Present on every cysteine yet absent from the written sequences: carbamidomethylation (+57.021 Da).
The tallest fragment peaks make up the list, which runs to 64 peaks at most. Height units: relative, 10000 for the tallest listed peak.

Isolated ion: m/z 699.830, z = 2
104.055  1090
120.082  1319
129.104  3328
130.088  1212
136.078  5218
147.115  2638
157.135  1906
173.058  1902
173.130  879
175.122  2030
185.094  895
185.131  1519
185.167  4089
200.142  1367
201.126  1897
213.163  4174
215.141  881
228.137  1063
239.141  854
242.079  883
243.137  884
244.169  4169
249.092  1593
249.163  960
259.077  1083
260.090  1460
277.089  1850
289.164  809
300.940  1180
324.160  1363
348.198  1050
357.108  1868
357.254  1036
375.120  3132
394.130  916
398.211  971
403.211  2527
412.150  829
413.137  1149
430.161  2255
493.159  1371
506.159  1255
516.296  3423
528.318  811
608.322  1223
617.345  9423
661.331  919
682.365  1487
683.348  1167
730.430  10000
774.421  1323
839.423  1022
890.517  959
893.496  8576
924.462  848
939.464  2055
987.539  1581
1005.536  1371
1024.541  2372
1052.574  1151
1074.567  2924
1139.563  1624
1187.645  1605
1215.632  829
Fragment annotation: {"y1": 175.122, "y2": 289.164, "y3": 403.211, "y4": 516.296, "y5": 617.345, "y6": 730.430, "y7": 893.496, "y8": 1024.541, "y9": 1139.563, "b2": 173.058, "b3": 260.090, "b4": 375.120, "b5": 506.159, "b3-H2O": 242.079, "b4-H2O": 357.108, "int(LN-CO)": 200.142, "int(LT)": 215.141, "int(LN)": 228.137, "immonium M": 104.055, "immonium Y": 136.078}
Best candidate: DGSDMYLTLNNR
Confidence in the match: high, 99%
PTMs: none | Monoisotopic mass: 1397.6245 Da | Intensity explained: 47% | Bond coverage: 10 of 11 | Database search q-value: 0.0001 | From protein: Penicillin-binding transpeptidase domain-containing protein (RAK27_15890, A0AAW9JX02) | Residues: 251-262 | Precursor neutral mass: 1397.645 Da

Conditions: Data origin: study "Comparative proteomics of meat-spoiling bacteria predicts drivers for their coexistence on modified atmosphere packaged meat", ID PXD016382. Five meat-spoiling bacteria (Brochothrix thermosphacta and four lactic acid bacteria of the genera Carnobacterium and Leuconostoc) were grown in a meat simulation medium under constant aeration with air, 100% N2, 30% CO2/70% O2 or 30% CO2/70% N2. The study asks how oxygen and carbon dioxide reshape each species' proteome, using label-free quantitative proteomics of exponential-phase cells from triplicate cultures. Experimental condition: material: bacterial cells; medium: meat simulation medium; time: exponential growth phase. Digestion enzyme: trypsin. Which instrument and fragmentation? Q Exactive HF-X and HCD.